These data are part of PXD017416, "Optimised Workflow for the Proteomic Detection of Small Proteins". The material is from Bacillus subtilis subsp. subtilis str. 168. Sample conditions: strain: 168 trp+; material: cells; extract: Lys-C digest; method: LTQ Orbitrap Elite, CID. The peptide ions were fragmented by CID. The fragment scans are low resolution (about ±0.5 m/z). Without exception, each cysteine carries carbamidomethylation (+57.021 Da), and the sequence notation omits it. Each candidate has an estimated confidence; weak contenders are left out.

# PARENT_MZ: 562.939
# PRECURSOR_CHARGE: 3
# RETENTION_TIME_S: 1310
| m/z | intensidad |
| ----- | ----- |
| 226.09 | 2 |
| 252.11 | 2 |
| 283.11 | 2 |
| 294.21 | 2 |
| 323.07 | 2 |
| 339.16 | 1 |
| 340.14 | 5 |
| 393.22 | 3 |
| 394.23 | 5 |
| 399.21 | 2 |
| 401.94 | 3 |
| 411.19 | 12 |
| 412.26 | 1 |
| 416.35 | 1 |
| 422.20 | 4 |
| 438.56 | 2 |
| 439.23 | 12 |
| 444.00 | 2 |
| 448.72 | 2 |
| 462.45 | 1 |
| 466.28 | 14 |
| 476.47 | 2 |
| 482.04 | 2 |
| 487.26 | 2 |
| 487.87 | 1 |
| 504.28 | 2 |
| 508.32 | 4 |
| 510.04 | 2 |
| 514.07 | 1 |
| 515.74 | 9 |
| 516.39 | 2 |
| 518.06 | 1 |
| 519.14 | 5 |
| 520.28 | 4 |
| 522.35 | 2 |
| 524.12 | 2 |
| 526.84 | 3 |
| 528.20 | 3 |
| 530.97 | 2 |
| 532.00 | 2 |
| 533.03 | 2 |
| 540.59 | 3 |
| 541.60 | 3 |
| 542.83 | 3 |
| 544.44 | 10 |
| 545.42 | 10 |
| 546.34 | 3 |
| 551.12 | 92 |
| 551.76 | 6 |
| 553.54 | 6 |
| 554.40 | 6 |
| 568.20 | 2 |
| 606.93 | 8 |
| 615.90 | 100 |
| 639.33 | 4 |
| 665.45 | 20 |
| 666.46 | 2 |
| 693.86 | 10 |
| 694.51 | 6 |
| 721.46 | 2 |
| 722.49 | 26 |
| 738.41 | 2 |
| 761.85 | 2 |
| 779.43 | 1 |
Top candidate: ENGGVEAVEQRNEQK
Confidence: secure
Modified residues: none; Molecular formula: C67H111N23O28; Theoretical neutral mass: 1685.7969 Da; Share of listed intensity explained: 66%
Explained peaks: 226.09: b2-H2O, 283.11: b3-H2O, 340.14: b4-H2O, 411.19: y10+++, 439.23: b5-H2O, 466.28: y7++, 515.74: y8++, 551.12: y9++, 615.90: y10++, 665.45: y11++, 693.86: y12++, 722.49: y13++